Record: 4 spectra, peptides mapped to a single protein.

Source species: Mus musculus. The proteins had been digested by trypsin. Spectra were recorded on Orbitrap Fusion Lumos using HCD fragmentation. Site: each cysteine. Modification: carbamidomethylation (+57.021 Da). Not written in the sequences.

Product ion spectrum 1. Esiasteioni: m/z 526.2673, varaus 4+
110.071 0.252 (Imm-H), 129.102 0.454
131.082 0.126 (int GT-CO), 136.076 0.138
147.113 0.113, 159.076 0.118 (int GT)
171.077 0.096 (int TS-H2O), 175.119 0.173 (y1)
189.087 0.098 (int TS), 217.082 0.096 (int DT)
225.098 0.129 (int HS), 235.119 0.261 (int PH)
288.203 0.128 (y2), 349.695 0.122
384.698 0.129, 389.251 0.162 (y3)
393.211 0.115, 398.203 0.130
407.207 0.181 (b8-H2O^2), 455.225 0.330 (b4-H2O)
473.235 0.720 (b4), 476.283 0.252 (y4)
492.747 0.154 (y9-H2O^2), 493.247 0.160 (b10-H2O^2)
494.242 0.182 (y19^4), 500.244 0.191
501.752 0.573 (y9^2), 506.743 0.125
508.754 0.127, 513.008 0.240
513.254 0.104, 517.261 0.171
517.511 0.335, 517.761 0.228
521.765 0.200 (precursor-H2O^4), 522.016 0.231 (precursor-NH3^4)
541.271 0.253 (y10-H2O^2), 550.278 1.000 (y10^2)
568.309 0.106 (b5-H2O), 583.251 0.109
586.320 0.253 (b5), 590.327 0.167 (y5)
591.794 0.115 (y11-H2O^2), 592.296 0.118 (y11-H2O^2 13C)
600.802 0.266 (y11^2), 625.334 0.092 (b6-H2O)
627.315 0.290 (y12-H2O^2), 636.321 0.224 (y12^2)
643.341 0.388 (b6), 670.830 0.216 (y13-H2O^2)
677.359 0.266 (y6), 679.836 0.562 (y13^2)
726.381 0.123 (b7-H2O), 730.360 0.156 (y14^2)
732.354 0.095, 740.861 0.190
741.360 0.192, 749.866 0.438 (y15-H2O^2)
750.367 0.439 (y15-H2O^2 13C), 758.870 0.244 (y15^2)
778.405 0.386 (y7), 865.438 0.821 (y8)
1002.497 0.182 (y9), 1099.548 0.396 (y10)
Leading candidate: KQDTLGTSATPHSTSNSTIR [confident, 99%]

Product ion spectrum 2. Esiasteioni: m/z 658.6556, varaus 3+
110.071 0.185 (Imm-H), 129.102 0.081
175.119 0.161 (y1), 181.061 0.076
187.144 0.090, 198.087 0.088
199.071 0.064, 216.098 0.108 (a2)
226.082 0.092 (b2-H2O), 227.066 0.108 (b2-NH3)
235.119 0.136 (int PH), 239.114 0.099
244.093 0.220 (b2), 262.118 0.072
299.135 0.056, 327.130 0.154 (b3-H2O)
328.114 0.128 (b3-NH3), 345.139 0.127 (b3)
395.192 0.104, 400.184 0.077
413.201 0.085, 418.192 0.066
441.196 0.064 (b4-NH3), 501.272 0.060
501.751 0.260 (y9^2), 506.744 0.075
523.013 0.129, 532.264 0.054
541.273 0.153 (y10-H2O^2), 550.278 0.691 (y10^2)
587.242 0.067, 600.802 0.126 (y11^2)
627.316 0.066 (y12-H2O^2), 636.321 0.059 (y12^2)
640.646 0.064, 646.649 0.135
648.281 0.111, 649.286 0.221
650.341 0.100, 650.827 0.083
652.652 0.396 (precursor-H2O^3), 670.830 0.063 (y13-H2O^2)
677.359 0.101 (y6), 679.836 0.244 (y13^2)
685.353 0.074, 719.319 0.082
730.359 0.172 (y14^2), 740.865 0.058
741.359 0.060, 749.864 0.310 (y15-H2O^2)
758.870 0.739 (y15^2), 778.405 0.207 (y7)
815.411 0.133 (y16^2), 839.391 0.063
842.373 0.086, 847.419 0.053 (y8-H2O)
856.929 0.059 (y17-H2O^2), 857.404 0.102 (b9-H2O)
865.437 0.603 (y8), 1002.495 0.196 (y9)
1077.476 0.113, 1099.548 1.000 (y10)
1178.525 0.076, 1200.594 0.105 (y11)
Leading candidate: QDTLGTSATPHSTSNSTIR [confident, 99%]

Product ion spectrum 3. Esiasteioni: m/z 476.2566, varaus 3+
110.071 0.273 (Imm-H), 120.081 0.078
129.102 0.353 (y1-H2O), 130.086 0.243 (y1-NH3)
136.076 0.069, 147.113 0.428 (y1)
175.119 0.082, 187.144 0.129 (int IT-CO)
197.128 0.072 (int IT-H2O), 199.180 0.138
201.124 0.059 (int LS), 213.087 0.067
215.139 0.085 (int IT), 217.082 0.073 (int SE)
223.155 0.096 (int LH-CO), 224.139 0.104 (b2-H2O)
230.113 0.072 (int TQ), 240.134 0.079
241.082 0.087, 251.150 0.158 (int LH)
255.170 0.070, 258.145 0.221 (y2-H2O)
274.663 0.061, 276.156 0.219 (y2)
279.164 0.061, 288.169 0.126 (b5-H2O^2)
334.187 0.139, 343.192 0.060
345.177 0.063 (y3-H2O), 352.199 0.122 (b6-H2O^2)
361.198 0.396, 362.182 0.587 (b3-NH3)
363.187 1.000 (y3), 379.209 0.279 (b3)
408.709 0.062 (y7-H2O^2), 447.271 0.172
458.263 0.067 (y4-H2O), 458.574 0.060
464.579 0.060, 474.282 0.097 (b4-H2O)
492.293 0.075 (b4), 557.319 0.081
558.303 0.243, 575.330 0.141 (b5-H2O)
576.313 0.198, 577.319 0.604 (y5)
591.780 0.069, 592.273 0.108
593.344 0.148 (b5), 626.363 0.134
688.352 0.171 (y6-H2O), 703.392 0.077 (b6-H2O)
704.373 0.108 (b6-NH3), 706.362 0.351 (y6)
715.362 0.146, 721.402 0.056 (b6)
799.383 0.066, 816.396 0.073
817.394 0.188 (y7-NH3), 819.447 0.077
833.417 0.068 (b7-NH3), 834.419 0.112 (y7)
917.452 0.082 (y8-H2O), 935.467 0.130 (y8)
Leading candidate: QLHITQETLSEK [confident, 99%]

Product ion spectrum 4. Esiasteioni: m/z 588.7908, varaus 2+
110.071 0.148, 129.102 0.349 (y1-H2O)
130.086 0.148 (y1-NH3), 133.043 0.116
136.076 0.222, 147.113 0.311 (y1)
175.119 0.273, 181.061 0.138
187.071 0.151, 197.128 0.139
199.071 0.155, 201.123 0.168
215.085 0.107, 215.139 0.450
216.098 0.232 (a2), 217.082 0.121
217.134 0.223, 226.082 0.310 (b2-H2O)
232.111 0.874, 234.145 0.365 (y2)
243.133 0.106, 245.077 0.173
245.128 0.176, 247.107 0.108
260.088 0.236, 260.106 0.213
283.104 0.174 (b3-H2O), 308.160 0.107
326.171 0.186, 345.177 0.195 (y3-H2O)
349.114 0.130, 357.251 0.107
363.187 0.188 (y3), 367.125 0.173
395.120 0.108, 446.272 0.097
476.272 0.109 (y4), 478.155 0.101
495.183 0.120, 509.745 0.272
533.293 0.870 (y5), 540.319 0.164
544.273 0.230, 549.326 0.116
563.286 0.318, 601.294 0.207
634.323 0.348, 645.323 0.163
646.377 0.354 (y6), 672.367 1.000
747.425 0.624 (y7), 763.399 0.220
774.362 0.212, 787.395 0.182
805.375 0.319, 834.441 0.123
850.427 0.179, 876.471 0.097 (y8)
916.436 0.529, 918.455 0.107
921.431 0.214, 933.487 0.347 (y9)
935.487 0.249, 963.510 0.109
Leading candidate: ENGETLGLESK [confident, 99%]

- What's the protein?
  Spindle assembly abnormal protein 6 homolog (Sass6, Q80UK7).

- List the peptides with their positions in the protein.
  QLHITQETLSEK (177-188), KQDTLGTSATPHSTSNSTIR (486-505), QDTLGTSATPHSTSNSTIR (487-505), ENGETLGLESK (587-597).

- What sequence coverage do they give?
  Coverage: 43 of 654 residues, 7%.